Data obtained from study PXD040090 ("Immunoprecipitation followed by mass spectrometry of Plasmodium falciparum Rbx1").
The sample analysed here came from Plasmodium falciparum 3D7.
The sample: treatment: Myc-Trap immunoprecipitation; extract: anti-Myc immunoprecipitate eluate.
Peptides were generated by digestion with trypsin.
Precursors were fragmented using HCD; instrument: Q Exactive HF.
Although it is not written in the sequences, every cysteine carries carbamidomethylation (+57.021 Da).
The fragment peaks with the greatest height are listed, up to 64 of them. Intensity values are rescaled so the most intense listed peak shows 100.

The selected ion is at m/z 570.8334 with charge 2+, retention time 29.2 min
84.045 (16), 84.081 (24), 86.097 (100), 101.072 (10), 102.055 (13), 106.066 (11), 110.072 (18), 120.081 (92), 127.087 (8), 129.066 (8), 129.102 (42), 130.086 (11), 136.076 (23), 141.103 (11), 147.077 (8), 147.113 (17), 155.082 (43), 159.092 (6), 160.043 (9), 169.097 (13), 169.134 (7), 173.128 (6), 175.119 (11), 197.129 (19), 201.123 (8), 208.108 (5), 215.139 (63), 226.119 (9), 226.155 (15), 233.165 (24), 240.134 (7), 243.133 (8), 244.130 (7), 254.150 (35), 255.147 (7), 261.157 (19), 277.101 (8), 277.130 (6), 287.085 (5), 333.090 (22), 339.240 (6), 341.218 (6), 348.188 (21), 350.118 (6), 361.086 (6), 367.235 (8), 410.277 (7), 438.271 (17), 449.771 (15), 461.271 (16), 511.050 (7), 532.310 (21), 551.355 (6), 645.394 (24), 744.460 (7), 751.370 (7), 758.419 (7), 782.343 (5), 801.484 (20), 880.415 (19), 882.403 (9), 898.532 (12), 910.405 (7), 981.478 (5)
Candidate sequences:
1. ELPGVLALSNK, 99%
Modified residues: none | Chemical formula: C51H89N13O16 | Calculated monoisotopic mass: 1139.6550 Da | Explained intensity: 51% | Cleavages seen: 9 of 10 | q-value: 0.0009 | Protein: Phosphoglycerate kinase (PGK, P27362) | Protein positions: 406-416 | Taxon: Plasmodium falciparum | Residues the ladder does not order: E1-L2
Fragment matches:
immonium E-H2O	84.045
immonium K-NH3	84.081
immonium L/I	86.097
a1	102.055
y1-H2O	129.102
y1-NH3	130.086
y1	147.113
a2	215.139
b2	243.133
y2-NH3	244.130
int PGV	254.150
y2	261.157
int GVLA	341.218
y3	348.188
int LPGV	367.235
int PGVLA	438.271
y9(2+)	449.771
y4	461.271
y5	532.310
int PGVLAL	551.355
y6	645.394
y7	744.460
y8	801.484
y9	898.532